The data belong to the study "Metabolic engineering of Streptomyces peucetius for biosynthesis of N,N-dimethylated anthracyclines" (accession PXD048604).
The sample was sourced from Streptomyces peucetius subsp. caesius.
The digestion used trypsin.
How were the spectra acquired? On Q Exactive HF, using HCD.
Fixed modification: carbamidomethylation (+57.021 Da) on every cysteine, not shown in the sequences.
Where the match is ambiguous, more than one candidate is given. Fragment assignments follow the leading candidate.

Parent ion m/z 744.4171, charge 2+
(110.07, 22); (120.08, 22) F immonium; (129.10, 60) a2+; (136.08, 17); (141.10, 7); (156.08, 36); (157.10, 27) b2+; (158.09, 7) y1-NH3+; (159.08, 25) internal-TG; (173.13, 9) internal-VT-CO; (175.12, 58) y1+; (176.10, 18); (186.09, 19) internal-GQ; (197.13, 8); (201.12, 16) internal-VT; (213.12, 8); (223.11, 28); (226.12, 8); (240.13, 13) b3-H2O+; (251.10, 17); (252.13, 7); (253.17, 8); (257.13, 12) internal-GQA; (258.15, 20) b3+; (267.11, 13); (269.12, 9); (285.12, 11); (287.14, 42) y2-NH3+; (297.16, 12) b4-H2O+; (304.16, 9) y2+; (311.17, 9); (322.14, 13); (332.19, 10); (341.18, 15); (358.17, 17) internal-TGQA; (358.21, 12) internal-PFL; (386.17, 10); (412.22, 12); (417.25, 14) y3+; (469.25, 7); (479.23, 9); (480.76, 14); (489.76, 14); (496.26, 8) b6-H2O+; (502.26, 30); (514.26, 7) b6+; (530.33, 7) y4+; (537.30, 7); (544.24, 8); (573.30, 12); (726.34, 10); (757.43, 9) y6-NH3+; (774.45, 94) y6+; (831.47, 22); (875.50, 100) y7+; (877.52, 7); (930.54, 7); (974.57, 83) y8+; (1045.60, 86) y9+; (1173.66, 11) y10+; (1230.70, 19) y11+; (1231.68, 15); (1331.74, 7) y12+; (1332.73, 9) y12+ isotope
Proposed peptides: {"GVTGQAVTPFLLER": "99%"}
PTMs: none | Formula: C67H110N18O20 | Calculated monoisotopic mass: 1486.8144 Da | Error: +3.5 ppm | Intensity explained: 65% | Protein match: Pseudouridine-5'-phosphate glycosidase (psuG, A0ABY6I6C5) | Taxon: Streptomyces peucetius | Measured neutral mass: 1486.820 Da | Order taken from the database: G1-V2, P9-F10